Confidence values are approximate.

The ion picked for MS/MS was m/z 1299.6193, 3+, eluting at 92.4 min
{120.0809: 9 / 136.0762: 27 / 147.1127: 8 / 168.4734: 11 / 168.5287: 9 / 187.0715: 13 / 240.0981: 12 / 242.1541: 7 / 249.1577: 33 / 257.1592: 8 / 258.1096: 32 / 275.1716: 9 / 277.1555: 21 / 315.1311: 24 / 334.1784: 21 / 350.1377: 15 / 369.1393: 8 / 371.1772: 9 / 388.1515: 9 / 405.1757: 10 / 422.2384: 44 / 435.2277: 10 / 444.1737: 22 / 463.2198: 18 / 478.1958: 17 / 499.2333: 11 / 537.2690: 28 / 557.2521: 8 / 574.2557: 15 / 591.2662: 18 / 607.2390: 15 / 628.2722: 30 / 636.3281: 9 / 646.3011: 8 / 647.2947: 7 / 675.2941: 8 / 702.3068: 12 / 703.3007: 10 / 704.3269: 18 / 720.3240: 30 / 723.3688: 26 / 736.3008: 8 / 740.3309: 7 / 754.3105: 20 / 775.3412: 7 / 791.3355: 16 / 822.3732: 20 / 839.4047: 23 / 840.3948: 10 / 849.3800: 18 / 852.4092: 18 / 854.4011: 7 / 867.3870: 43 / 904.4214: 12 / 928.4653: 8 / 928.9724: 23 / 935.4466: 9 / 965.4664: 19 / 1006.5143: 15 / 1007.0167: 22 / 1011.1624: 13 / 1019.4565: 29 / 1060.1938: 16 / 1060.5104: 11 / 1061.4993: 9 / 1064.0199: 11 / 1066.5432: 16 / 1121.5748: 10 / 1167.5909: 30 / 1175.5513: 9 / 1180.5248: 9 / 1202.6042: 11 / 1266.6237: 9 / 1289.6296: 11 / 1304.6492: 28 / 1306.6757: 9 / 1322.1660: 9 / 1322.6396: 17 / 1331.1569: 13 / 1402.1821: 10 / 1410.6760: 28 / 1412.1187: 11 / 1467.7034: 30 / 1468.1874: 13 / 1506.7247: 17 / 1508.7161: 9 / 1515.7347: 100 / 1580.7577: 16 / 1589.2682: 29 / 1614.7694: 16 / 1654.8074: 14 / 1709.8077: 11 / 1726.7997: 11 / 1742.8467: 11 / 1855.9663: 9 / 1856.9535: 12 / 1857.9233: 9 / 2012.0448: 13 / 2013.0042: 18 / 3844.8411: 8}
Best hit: LYGEQEFPIC(cam)QEYLDGVIQFYHTTIESVDFQK
ID confidence: confident, 99%
Competing matches: n/a
Molecular formula: C179H258N40O56S
Precursor mass error: +1.8 ppm
Bond coverage: 23 of 31
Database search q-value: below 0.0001
Protein match: Serpin B12 (SERPINB12, Q96P63)
Interpreted peaks:
147.1127	y1
275.1716	y2
422.2384	y3
537.2690	y4
636.3281	y5
723.3688	y6
852.4092	y7
1066.5432	y9
1167.5909	y10
1304.6492	y11
1467.7034	y12
1614.7694	y13
1742.8467	y14
928.4653	y15 2+
2012.0448	y17
1006.5143	y17 2+
1064.0199	y18 2+
1266.6237	y21 2+
1410.6760	y23 2+
1515.7347	y25 2+
1589.2682	y26 2+
277.1555	b2
334.1784	b3
463.2198	b4
720.3240	b6
867.3870	b7
257.1592	y2-H2O
1506.7247	y25-H2O 2+
1580.7577	y26-NH3 2+
574.2557	b5-NH3
702.3068	b6-H2O
703.3007	b6-NH3
849.3800	b7-H2O
1060.5104	b9-NH3
249.1577	a2
435.2277	a4
187.0715	int. GE
240.0981	int. EQ-H2O
258.1096	int. EQ
315.1311	int. GEQ
350.1377	int. YGE
371.1772	int. PIC(cam)
405.1757	int. QEF
444.1737	int. GEQE
478.1958	int. YGEQ
499.2333	int. PIC(cam)Q
628.2722	int. PIC(cam)QE
791.3355	int. PIC(cam)QEY
120.0809	immonium F
136.0762	immonium Y
1007.0167	y17 2+ M+1

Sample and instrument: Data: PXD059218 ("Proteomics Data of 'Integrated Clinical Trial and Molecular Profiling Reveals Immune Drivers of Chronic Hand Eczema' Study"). The biological source of the sample is Homo sapiens. Conditions of this sample: material: skin. The peptides come from proteins digested with trypsin. Fragment spectra were generated by HCD and measured on Orbitrap Exploris 480.